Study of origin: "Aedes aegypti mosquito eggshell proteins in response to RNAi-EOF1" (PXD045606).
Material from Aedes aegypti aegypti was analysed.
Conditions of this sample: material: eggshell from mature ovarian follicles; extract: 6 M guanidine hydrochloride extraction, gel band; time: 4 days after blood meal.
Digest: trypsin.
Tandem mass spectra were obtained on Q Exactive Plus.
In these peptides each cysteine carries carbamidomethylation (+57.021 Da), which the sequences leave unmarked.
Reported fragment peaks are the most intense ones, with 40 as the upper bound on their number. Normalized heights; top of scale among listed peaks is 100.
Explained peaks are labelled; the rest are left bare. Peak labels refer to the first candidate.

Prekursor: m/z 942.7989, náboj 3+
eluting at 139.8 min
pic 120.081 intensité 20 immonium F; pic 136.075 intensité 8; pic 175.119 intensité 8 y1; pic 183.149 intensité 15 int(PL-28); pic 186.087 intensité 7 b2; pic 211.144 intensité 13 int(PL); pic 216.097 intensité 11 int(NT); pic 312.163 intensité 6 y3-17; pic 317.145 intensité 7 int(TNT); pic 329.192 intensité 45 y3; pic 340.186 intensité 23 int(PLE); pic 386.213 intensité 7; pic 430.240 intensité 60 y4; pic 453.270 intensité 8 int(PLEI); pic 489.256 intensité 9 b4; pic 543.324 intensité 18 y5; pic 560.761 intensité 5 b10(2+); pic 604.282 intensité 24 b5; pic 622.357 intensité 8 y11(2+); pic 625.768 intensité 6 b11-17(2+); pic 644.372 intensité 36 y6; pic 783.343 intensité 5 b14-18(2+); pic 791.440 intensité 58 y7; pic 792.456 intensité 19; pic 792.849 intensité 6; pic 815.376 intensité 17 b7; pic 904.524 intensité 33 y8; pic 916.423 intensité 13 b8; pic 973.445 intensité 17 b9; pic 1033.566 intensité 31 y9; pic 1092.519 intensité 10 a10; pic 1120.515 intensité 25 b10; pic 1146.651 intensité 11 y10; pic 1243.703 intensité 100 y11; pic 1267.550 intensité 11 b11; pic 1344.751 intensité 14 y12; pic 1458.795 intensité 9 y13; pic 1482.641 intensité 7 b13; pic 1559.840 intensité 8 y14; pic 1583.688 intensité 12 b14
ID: GQFRDPNTGFM[Oxidation]TNTPLEIFTITPGR - 99%
Mods: oxidation on M11 | Calculated monoisotopic mass: 2825.3807 Da | Intensity explained: 95% | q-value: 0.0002